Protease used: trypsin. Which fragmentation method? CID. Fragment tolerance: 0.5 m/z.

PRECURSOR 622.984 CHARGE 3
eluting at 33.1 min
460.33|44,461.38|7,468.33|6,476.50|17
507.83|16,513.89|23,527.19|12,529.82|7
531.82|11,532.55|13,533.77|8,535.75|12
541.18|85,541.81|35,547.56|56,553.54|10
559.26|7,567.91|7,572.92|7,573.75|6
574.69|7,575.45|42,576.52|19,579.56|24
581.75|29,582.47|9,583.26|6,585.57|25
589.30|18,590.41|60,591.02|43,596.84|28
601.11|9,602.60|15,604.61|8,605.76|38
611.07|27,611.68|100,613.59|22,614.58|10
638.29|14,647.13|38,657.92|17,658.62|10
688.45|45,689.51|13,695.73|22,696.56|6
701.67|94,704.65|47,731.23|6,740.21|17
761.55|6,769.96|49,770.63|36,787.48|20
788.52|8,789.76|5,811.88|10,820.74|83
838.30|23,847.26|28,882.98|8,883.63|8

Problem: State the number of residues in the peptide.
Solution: Residue count: 16.

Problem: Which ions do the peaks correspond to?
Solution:
  460.33 y4
  575.45 y5
  688.45 y6
  787.48 y7
  601.11 y10^2+
  657.92 y11^2+
  701.67 y12^2+
  769.96 y13^2+
  820.74 y14^2+
  547.56 y14^3+
  553.54 b5
  476.50 b8^2+
  541.18 b9^2+
  590.41 b10^2+
  647.13 b11^2+
  704.65 b12^2+
  740.21 b13^2+
  847.26 b15^2+
  461.38 y4 isotope
  576.52 y5 isotope
  689.51 y6 isotope
  788.52 y7 isotope

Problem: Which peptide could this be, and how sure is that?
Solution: LNTHSNRQEVLDAVDR
Assignment confidence: 99%

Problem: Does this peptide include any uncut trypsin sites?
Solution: No cut occurred after R7, so the count is 1.

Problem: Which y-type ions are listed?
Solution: y4, y5, y6, y7, y10, y11, y12, y13 and y14.